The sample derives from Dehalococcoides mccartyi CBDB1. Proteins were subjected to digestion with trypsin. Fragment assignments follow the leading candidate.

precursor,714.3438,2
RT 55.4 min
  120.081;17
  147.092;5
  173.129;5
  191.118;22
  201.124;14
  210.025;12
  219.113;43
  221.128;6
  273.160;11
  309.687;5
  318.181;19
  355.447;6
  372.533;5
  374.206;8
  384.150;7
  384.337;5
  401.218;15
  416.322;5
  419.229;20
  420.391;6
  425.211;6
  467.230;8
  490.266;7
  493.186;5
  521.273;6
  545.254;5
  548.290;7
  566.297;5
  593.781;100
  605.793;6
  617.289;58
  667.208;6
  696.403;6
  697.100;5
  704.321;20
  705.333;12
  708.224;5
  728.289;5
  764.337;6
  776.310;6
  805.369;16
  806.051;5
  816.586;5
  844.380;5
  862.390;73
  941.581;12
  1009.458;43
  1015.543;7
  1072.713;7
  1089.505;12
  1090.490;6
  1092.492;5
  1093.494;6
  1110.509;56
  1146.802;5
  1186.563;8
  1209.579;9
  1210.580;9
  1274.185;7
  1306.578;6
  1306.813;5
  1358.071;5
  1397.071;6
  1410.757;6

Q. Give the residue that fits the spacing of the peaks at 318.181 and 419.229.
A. For a gap of 101.048, the match is threonine (T), with residue mass 101.048.

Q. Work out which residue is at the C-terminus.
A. K = lysine.

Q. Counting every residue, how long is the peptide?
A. Peptide length = 14 residues.

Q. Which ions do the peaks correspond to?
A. y6 (617.289), y7 (704.321), y8 (805.369), y9 (862.390), y10 (1009.458), y11 (1110.509), y12 (1209.579), b2 (219.113), b3 (318.181), b4 (419.229), b5 (566.297), y9-H2O (844.380), y11-H2O (1092.492), b4-H2O (401.218), b5-H2O (548.290), a2 (191.118), p-H2O++ (705.333), internal VT-CO (173.129), internal VT (201.124), internal PGND (384.150), imm(F) (120.081), y11-H2O iso1 (1093.494), y12 iso1 (1210.580)

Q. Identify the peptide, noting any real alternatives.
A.
#1 FAVTFGTSPGNDSK (confident)

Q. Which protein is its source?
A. Valine--tRNA ligase (valS, Q3ZZG9), residues 554 to 567.

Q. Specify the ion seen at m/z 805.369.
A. m/z 805.369 is due to y8, that is, the last 8 residues (TSPGNDSK), charge 1+.